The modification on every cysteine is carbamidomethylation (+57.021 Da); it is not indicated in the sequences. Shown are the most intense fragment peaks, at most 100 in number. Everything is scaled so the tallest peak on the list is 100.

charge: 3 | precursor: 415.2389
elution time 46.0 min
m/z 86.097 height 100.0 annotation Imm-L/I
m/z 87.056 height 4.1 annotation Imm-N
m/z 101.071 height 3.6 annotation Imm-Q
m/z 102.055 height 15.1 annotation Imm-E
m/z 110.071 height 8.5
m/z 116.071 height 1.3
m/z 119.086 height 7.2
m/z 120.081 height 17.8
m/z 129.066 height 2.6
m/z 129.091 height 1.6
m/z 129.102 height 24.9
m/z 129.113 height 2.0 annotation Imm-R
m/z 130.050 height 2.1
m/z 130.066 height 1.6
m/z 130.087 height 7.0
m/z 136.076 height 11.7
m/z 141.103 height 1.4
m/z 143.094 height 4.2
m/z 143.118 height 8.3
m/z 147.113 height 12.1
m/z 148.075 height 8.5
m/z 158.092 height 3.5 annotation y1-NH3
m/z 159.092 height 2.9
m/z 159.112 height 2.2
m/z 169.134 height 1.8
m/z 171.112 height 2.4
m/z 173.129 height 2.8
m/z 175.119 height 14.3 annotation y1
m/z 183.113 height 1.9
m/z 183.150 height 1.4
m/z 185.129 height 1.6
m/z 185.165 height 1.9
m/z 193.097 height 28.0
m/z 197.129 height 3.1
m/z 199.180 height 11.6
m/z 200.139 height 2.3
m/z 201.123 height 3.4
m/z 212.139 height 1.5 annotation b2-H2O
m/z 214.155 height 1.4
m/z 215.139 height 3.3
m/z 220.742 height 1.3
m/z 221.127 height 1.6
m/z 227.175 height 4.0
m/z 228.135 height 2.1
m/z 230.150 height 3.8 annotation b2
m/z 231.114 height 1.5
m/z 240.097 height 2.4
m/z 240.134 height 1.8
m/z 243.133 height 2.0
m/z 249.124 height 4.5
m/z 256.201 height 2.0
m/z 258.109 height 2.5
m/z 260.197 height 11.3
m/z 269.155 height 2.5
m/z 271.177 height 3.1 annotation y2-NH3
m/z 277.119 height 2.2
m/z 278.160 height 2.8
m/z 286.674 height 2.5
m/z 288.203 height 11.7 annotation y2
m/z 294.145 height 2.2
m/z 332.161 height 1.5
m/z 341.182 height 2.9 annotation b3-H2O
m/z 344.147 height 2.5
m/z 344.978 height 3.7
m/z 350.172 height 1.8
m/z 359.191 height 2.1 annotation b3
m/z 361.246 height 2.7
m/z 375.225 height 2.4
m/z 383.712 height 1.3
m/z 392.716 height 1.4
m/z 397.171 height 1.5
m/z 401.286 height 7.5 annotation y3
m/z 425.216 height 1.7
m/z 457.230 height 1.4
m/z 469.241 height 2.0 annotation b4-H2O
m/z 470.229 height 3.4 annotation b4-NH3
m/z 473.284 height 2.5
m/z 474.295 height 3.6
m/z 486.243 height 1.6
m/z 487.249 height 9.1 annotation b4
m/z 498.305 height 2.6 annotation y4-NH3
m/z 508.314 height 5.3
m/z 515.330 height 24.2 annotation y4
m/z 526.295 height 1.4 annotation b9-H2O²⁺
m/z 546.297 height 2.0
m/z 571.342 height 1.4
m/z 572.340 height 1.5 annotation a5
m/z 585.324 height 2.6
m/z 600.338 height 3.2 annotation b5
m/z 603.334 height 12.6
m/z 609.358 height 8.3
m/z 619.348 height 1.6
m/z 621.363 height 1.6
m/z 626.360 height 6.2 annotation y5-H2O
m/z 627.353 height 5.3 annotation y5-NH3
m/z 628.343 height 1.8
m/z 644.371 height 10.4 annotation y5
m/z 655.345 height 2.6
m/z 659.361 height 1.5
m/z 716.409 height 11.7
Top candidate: TKEQIENLLR
Posterior probability: 99%
Modifications: none
Formula: C53H94N16O18
Theoretical neutral mass: 1242.6932 Da
Matched intensity: 43%
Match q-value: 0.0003
Residues the ladder does not order: T1-K2

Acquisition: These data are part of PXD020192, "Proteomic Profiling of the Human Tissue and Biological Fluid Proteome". The sample originates from Homo sapiens. Recorded for this sample: material: medulla oblongata; clinical group: normal. Digestion protease: trypsin. Fragmentation by HCD; spectra measured on Q Exactive HF.